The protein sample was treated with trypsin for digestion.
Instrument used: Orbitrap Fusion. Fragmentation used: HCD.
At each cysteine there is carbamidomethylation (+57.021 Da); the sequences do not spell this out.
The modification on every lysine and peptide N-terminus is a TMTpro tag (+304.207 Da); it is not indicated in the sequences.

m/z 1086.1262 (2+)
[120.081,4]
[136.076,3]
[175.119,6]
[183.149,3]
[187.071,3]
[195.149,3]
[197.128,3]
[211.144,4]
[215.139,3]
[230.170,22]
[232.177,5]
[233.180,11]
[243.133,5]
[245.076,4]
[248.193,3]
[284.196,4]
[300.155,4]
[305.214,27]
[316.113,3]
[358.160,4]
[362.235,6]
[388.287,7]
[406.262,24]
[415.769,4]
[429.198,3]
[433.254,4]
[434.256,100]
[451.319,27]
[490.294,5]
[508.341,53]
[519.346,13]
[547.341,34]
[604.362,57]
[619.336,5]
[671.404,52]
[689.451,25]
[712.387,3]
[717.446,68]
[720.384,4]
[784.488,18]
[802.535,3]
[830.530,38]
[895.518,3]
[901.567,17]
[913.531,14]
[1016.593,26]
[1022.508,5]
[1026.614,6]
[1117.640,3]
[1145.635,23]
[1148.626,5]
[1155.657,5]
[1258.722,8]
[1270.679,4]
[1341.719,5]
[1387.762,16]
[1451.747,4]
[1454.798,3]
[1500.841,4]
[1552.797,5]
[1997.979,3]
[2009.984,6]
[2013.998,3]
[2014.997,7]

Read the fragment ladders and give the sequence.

Precursor m/z 1086.1262, charge 2+, neutral mass 2170.238 Da.

Beginning at water plus a proton (19.018), read the y ions from the C-terminus:
y1 451.319: +432.301 = K(+304.21)
y2 508.341: +57.022 = G
y3 671.404: +163.063 = Y
y4 784.488: +113.084 = L/I
y5 913.531: +129.043 = E
y6 1026.614: +113.083 = L/I
y7 1155.657: +129.043 = E
y8 1270.679: +115.022 = D
y9 1341.719: +71.040 = A
y10 1454.798: +113.079 = L/I
Delta (MH+ - last y): 716.45 = an unresolved gap

With a proton (1.007) as the starting point, the b ladder from the N-terminus reads:
b1 434.256: +433.249 = E with the terminal +304.21
b2 547.341: +113.085 = L/I
b3 604.362: +57.021 = G
b4 717.446: +113.084 = L/I
b5 830.530: +113.084 = L/I
b6 901.567: +71.037 = A
b7 1016.593: +115.026 = D
b8 1145.635: +129.042 = E
b9 1258.722: +113.087 = L/I
b10 1387.762: +129.040 = E
b11 1500.841: +113.079 = L/I
From the end of the b ladder to the whole peptide (MH+, less water): 652.39 = an unresolved gap

For the matched peptide, EIGLLADEIEIYGK, the calculated mass is 2170.238 Da. Telling L from I takes more than these masses.

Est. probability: 0.99
Annotated peaks:
Imm-Y 136.076
int. AD 187.071
int. EI-CO 215.139
int. EI 243.133
int. DE 245.076
int. IGL 284.196
int. LAD 300.155
whole tag 305.214
int. ADE 316.113
int. DEI 358.160
a1 406.262
int. LADE 429.198
b1 434.256
y1 451.319
y2 508.341
a2 519.346
b2 547.341
b3 604.362
y3 671.404
a4 689.451
b4 717.446
y4 784.488
a5 802.535
b5 830.530
y5-H2O 895.518
b6 901.567
y5 913.531
b7 1016.593
y6 1026.614
a8 1117.640
b8 1145.635
y7 1155.657
b9 1258.722
y8 1270.679
y9 1341.719
b10 1387.762
y10 1454.798
b11 1500.841